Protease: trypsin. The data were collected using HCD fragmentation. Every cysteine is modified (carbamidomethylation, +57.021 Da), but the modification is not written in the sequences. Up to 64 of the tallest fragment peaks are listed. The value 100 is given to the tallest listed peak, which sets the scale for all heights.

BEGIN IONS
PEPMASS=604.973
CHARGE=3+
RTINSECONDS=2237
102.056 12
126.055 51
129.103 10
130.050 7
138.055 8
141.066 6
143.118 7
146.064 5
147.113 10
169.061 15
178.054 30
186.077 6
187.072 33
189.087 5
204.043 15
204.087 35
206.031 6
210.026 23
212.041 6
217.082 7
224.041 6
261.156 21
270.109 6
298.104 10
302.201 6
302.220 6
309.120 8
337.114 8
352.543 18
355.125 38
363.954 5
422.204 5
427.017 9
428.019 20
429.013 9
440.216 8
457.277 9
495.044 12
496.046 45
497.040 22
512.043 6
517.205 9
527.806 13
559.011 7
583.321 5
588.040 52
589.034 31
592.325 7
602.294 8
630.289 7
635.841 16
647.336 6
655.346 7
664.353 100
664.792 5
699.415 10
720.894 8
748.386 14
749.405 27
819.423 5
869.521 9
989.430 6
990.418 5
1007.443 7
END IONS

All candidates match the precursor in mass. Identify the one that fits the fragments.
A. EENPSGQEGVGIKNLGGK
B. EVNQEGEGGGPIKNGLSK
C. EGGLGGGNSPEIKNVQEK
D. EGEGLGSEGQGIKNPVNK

Answer: D (EGEGLGSEGQGIKNPVNK). Match counts for b and y ions: 3 for A, 2 for B, 2 for C and 12 for D.

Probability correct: 99%
What each peak is:
102.056	a1
129.103	y1-H2O
147.113	y1
169.061	b2-H2O
187.072	b2
261.156	y2
298.104	b3-H2O
355.125	b4-H2O
457.277	y4
527.806	y10^2
583.321	y11-H2O^2
592.325	y11^2
635.841	y12^2
655.346	y13-H2O^2
664.353	y13^2
699.415	y6
720.894	y14^2
749.405	y15^2
869.521	y8